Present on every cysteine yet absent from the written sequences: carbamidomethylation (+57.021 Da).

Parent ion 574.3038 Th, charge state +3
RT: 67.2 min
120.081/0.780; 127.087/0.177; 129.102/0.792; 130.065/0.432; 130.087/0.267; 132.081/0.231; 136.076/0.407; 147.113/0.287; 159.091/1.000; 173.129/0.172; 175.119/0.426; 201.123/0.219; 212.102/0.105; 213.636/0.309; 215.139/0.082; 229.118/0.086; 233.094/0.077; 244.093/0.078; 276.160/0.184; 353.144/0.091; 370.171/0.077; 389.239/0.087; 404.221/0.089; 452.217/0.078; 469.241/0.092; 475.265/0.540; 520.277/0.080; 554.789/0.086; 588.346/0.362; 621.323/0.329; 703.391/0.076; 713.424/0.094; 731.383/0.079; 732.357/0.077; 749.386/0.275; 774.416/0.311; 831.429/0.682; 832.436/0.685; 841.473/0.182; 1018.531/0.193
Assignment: KLGVSLDQMQTMLEK
Conf.: 99%
Other contenders: none in contention
Modifications: none; Elemental formula: C73H129N19O24S2; Explained intensity: 26%; Backbone bonds with an ion: 8 of 14; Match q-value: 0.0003; Organism: Dreissena polymorpha; Neutral mass: 1719.890 Da; Stretches of unproven order: K1-D7
Fragment matches:
129.102,y1-H2O
130.087,y1-NH3
147.113,y1
276.160,y2
389.239,y3
520.277,y4
621.323,y5
713.424,b7
731.383,y6-H2O
732.357,y6-NH3
749.386,y6
841.473,b8

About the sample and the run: Sample source (organism): Dreissena polymorpha. The protease here was trypsin. The instrument was Q Exactive.